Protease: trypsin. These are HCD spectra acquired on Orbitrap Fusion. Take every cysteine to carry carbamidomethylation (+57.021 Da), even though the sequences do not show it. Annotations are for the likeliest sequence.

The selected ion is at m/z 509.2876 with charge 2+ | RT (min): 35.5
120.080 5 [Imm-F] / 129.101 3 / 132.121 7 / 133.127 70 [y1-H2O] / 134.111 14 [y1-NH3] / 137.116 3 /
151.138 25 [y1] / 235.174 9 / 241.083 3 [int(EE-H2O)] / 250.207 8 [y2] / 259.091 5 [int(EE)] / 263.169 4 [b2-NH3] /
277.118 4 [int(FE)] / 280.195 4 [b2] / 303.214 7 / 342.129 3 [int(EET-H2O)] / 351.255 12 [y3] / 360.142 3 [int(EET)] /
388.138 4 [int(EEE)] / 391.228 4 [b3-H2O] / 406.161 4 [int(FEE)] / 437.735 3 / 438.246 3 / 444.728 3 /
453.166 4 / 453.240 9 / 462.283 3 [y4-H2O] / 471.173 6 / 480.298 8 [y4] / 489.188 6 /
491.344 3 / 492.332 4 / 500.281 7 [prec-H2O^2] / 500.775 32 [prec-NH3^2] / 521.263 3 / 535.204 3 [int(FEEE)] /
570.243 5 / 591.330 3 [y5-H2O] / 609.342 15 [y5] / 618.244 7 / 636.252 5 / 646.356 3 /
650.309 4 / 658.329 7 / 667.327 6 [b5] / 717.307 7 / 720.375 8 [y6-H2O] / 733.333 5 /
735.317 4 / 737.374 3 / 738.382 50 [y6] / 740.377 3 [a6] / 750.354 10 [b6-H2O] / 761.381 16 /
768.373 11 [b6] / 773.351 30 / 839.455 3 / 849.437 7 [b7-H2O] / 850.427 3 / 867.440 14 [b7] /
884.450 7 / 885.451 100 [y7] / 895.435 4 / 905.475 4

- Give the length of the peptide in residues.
  Length: 8 residues.

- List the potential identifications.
  K[Label:2H(4)]FEEETVK[Label:2H(4)]
Match confidence: 99%

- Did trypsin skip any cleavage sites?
  Missed sites: 0.

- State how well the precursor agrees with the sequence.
  The theoretical value, m/z 509.2888, yields a relative error of -2.3 ppm.

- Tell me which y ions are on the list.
  y1, y2, y3, y4, y5, y6 and y7.